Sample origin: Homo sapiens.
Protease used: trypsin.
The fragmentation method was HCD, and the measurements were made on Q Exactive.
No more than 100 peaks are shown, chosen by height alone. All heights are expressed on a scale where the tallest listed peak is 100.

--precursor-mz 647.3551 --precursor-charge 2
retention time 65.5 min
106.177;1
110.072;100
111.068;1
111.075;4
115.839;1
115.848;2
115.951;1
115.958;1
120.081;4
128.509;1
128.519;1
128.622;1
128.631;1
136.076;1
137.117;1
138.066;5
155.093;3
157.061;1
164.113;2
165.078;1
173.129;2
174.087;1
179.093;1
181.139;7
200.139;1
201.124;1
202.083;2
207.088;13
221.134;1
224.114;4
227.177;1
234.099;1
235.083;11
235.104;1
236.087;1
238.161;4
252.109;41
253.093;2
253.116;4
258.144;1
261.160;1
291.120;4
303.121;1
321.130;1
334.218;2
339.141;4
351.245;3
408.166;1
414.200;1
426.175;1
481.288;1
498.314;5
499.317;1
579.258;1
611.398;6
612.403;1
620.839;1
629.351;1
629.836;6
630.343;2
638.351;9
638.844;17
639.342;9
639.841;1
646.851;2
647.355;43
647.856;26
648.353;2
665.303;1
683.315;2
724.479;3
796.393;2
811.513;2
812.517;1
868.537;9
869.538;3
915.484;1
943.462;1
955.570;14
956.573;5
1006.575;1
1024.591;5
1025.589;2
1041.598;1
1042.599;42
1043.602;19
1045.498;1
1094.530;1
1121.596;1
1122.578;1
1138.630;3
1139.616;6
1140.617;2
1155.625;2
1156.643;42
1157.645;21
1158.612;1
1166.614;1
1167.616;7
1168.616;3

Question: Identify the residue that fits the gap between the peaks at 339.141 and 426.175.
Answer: The gap is 87.034, which matches serine (S), residue mass 87.032.

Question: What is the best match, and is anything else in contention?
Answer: HNSSGSILFLGR(+6.02)
Assignment confidence: confident
Alternatives: none found

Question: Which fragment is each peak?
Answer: 181.14 = y1 | 238.16 = y2 | 351.25 = y3 | 498.31 = y4 | 611.40 = y5 | 724.48 = y6 | 811.51 = y7 | 868.54 = y8 | 955.57 = y9 | 1042.60 = y10 | 1156.64 = y11 | 252.11 = b2 | 339.14 = b3 | 426.18 = b4 | 683.32 = b7 | 796.39 = b8 | 943.46 = b9 | 164.11 = y1-NH3 | 221.13 = y2-NH3 | 334.22 = y3-NH3 | 481.29 = y4-NH3 | 1024.59 = y10-H2O | 1138.63 = y11-H2O | 1139.62 = y11-NH3 | 234.10 = b2-H2O | 235.08 = b2-NH3 | 321.13 = b3-H2O | 408.17 = b4-H2O | 665.30 = b7-H2O | 224.11 = a2 | 638.35 = precursor-H2O 2+ | 638.84 = precursor-NH3 2+ | 647.36 = precursor 2+ | 173.13 = SI-CO internal | 174.09 = NS-CO internal | 201.12 = SI internal | 202.08 = NS internal | 227.18 = IL internal | 258.14 = GSI internal | 261.16 = LF internal | 110.07 = imm H | 120.08 = imm F | 111.08 = imm H 13C | 236.09 = b2-NH3 13C | 499.32 = y4 13C | 612.40 = y5 13C | 639.34 = precursor-NH3 2+ 13C | 639.84 = precursor-NH3 2+ 13C2 | 647.86 = precursor 2+ 13C | 648.35 = precursor 2+ 13C2 | 812.52 = y7 13C | 869.54 = y8 13C | 956.57 = y9 13C | 1025.59 = y10-H2O 13C | 1043.60 = y10 13C | 1140.62 = y11-NH3 13C | 1157.65 = y11 13C

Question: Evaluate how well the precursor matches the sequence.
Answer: Error in ppm: +1.8 (calculated m/z 647.3539).

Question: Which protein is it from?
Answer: Leukocyte elastase inhibitor (SERPINB1, P30740), residues 364 to 375.

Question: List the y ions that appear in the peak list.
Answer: y1, y2, y3, y4, y5, y6, y7, y8, y9, y10 and y11.